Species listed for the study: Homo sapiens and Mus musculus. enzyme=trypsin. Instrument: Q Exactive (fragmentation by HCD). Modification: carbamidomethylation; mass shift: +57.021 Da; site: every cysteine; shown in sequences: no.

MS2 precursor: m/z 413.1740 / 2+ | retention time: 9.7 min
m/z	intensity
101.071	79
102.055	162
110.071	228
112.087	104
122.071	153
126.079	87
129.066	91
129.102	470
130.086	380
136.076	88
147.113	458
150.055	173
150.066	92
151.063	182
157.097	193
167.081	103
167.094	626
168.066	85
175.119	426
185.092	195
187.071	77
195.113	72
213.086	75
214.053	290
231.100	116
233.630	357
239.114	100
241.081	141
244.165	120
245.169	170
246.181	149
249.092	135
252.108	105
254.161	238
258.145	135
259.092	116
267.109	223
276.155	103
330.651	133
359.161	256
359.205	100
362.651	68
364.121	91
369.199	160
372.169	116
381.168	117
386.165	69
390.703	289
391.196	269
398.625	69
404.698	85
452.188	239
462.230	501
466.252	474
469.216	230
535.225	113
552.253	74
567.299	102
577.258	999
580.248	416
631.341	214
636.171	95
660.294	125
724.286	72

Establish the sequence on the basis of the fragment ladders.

Charge 2+ and m/z 413.1740 put the neutral mass of the precursor at 824.333 Da.

We read the y series from the C-terminus, starting from water plus a proton (19.018):
y1 175.119: +156.101 = R
y3 391.196: +216.077 = perhaps D + T, or E + S (order unknown)
y4 462.230: +71.034 = A
y5 577.258: +115.028 = D
y6 724.286: +147.028 = M(+15.99)
Beyond the last y ion, up to the whole peptide (MH+): 101.05 = T

Take a proton (1.007) as the start and read the b series from the N-terminus:
b2 249.092: +248.085 = perhaps M(+15.99) + T (order unknown)
b3 364.121: +115.029 = D

Combined: TM[+15.9949]DA<gap 216.077>R. These steps give only the mass of each gap.

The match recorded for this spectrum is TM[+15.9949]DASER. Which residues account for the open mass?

216.077 Da is SE, whose residues add up to 216.075.
Total: 824.333 Da calculated, 824.333 Da from the precursor.

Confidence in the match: very strong
Annotated peaks: immonium E = 102.055; immonium R-NH3 = 112.087; y1 = 175.119; b2-CH4SO = 185.092; b2 = 249.092; y6-CH4SO++ = 330.651; y6++ = 362.651; b3 = 364.121; y3 = 391.196; y4 = 462.230; y5 = 577.258; y6-CH4SO = 660.294; y6 = 724.286